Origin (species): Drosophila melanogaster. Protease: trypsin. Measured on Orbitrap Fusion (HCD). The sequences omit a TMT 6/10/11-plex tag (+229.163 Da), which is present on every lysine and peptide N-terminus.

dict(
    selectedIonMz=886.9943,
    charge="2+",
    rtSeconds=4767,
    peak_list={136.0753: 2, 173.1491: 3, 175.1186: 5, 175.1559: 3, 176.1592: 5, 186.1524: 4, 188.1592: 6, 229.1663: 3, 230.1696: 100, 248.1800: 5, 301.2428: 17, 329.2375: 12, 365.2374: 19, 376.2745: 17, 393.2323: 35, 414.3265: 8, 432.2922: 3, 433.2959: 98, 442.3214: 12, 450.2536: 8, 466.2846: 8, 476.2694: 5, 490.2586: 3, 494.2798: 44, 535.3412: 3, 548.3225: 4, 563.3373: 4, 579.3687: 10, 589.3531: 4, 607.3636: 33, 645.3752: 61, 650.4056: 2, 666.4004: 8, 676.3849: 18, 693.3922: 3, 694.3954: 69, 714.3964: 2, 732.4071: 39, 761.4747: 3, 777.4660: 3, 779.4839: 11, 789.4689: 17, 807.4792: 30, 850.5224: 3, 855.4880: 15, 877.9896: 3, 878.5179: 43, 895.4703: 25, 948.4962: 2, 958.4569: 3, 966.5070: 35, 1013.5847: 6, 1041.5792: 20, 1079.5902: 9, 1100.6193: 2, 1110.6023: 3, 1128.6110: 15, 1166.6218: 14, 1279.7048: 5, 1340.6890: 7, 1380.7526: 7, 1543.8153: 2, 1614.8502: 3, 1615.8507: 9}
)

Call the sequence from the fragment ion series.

Neutral mass 1771.974 Da (precursor m/z 886.9943, 2+).

y series, read from the C-terminus, beginning at water plus a proton (19.018):
y1 376.2745: +357.2567 = K(+229.16)
y2 433.2959: +57.0214 = G
y3 548.3225: +115.0266 = D
y4 645.3752: +97.0527 = P
y5 732.4071: +87.0319 = S
y6 895.4703: +163.0632 = Y
y7 966.5070: +71.0367 = A
y8 1079.5902: +113.0832 = L/I
y9 1166.6218: +87.0316 = S
y10 1279.7048: +113.0830 = L/I
y11 1380.7526: +101.0478 = T
Delta mass, final y ion to intact peptide (MH+): 392.23 = Y with the terminal +229.16

b series, read from the N-terminus, starting from a proton (1.007):
b1 393.2323: +392.2250 = Y with the terminal +229.16
b2 494.2798: +101.0475 = T
b3 607.3636: +113.0838 = L/I
b4 694.3954: +87.0318 = S
b5 807.4792: +113.0838 = L/I
b6 878.5179: +71.0387 = A
b7 1041.5792: +163.0613 = Y
b8 1128.6110: +87.0318 = S
b10 1340.6890: +212.0780 = possibly D + P (order not shown)
The gap from the last b ion to the whole peptide (MH+, less water) is 414.28, which corresponds to possibly G + K(+229.16) (order not shown)

The matching peptide is YTLSIAYSPDGK; 1771.976 Da is its calculated mass. The masses do not tell L from I, so that choice is not read from the ladders.

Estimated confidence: 99%
What each peak is: imm(Y) at 136.08, intact tag at 230.17, a1 at 365.24, y1 at 376.27, b1 at 393.23, y2 at 433.30, a2 at 466.28, b2-H2O at 476.27, b2 at 494.28, y3 at 548.32, a3 at 579.37, b3-H2O at 589.35, b3 at 607.36, y4 at 645.38, a4 at 666.40, b4-H2O at 676.38, b4 at 694.40, y5-H2O at 714.40, y5 at 732.41, a5 at 779.48, b5-H2O at 789.47, b5 at 807.48, a6 at 850.52, precursor-H2O++ at 877.99, b6 at 878.52, y6 at 895.47, y7-H2O at 948.50, y7 at 966.51, a7 at 1013.58, b7 at 1041.58, y8 at 1079.59, a8 at 1100.62, b8-H2O at 1110.60, b8 at 1128.61, y9 at 1166.62, y10 at 1279.70, b10 at 1340.69, y11 at 1380.75